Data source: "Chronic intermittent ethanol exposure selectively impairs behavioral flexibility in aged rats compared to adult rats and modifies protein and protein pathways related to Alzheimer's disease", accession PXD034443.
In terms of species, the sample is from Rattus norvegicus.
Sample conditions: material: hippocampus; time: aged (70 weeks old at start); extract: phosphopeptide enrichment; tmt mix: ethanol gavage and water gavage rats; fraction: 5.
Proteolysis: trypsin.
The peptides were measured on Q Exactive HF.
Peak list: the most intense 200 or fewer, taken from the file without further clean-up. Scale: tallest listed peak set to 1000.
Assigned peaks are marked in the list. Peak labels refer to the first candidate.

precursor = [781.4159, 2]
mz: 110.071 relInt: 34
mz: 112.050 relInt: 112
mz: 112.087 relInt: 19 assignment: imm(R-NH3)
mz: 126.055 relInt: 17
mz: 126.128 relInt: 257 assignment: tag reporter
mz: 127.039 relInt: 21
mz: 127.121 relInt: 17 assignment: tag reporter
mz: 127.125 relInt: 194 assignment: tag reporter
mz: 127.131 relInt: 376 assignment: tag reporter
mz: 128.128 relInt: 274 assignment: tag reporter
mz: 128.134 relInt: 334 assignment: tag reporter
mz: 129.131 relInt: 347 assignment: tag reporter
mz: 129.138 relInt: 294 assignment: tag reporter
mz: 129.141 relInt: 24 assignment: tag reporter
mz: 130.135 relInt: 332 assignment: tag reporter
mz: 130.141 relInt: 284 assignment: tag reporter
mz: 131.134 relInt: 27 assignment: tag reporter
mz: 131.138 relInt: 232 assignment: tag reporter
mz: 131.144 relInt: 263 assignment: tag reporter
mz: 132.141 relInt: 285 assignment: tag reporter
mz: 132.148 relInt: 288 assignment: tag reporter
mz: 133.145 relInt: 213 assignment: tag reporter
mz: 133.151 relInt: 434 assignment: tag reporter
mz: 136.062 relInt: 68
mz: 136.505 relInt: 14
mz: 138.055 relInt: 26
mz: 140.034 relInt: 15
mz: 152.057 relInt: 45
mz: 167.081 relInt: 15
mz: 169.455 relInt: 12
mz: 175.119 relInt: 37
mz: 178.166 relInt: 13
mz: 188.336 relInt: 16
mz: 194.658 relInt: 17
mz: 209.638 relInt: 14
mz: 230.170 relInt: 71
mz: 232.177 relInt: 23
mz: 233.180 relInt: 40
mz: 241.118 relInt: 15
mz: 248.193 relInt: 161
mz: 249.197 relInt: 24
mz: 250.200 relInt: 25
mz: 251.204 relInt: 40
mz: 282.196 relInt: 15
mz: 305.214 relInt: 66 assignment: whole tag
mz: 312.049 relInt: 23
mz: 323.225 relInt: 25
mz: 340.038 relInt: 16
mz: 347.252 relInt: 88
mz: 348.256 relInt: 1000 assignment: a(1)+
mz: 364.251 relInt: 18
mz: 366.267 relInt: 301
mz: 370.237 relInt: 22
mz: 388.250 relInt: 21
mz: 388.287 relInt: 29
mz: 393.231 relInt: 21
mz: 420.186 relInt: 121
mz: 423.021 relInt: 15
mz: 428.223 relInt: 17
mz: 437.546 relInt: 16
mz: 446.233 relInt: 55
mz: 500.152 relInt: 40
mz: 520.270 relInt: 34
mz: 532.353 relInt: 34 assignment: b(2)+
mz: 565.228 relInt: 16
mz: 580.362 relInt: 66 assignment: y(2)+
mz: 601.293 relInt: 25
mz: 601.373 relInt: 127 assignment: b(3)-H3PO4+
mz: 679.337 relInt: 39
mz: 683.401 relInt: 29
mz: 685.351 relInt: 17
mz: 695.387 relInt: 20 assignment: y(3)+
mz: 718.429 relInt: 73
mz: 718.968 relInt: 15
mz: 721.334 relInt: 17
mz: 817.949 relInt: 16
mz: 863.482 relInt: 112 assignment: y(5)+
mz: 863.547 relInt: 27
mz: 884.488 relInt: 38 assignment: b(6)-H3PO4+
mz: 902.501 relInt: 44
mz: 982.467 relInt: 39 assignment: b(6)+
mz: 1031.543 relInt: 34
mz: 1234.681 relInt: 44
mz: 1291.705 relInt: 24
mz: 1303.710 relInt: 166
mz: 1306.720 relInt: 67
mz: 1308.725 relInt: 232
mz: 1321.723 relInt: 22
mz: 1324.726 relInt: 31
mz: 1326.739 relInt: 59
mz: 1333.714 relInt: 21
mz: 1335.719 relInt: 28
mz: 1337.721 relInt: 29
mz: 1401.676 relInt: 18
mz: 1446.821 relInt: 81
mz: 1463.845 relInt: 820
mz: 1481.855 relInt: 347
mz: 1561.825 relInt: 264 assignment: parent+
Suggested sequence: [+304.2071]-ARS[+79.9663]PADEK[+304.2071], 95%
Modifications: a TMTpro tag on the N-terminus, phosphorylation on S3 and a TMTpro tag on K8 | Elemental formula: C51[13C]14H111N14[15N]4O23P | Precursor error: +0.9 ppm | Backbone bonds with an ion: 4 of 7 | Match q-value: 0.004 | Precursor neutral mass: 1560.817 Da | Order not fixed by the main ion series: A1-R2, P4-A5, E7-K8